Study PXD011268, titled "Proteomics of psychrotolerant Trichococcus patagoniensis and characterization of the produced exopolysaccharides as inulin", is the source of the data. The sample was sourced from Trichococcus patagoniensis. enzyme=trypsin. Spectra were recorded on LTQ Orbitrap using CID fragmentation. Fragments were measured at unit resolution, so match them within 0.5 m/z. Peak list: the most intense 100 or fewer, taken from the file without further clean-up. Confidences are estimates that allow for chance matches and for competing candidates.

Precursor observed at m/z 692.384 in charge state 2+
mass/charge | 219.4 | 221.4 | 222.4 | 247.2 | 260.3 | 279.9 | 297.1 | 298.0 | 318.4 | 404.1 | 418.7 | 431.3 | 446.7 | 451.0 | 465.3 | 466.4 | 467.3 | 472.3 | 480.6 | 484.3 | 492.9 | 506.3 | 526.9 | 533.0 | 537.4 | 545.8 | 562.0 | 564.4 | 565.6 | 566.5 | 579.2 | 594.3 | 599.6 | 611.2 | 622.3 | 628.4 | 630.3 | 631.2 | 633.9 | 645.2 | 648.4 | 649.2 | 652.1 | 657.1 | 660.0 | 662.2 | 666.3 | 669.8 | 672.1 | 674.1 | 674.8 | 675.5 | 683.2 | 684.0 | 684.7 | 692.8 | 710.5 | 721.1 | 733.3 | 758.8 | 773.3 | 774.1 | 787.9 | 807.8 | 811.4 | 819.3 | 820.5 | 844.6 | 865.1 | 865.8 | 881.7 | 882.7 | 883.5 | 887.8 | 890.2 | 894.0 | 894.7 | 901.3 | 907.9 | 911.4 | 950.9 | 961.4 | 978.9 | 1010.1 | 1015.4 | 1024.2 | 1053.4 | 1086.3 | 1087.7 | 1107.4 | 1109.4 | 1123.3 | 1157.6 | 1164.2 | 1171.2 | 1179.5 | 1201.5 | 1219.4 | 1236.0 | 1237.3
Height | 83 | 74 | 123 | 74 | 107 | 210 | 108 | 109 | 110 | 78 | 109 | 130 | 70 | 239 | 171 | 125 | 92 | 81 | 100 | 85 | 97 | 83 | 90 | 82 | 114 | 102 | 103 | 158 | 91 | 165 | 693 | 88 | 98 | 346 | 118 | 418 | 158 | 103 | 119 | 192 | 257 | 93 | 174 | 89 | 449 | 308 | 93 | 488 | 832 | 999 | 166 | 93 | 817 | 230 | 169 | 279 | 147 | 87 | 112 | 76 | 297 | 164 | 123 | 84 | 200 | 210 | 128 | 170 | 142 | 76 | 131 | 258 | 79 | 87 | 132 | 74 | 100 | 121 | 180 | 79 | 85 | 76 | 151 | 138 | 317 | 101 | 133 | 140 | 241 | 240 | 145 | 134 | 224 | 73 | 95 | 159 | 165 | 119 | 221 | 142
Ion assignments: b3 at 298.0 | b5-18 at 465.3 | y11^2 at 579.2 | b6-17 at 594.3 | b6 at 611.2 | y6 at 674.1 | parent-18^2 at 683.2 | y7 at 773.3 | y7 M+1 at 774.1 | y8 at 901.3 | y9 at 1015.4 | y10 at 1086.3 | b11-17 at 1107.4 | y11 at 1157.6
Proposed peptide: LIAANQVGDQNLK
Posterior probability: 99%
Modified residues: none
Chemical formula: C59H102N18O20
Calculated mass: 1382.7518 Da
Matched intensity: 27%
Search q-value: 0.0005
Protein's organism: Trichococcus patagoniensis
Measured neutral mass: 1382.753 Da
Residues whose order the peaks leave open: G8-K13